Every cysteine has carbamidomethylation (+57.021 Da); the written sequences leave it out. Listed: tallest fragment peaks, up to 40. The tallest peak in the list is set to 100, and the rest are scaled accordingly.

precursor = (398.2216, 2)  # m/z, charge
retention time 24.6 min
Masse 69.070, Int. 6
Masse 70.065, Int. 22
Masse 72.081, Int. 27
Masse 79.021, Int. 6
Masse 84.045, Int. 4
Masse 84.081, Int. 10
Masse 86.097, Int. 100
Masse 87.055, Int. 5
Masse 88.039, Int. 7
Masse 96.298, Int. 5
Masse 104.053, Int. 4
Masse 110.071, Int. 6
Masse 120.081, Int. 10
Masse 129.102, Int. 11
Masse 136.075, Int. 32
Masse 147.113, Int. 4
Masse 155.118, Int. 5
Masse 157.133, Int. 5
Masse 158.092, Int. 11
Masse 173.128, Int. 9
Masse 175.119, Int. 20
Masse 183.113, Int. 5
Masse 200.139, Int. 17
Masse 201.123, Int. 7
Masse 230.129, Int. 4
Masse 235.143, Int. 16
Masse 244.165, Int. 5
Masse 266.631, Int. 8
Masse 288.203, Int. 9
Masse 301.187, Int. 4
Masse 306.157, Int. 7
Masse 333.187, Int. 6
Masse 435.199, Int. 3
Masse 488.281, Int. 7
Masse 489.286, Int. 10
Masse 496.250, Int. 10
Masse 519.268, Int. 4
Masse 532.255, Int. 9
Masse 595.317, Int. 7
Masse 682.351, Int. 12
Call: ISVYSAR - almost certain
PTMs: none
Explained intensity: 54%
Bond coverage: 5 of 6
Organism: Escherichia coli
Order not shown by the fragments: S5-A6
Labelled peaks:
mz,ion
175.119,y1
333.187,y3
496.250,y4
595.317,y5
682.351,y6
201.123,b2
158.092,y1-NH3
183.113,b2-H2O
173.128,a2
72.081,V immonium
86.097,L/I immonium
136.075,Y immonium

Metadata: Sample origin: Escherichia coli. The protease used was trypsin. Peptides were fragmented with HCD and the spectra were recorded on Q Exactive.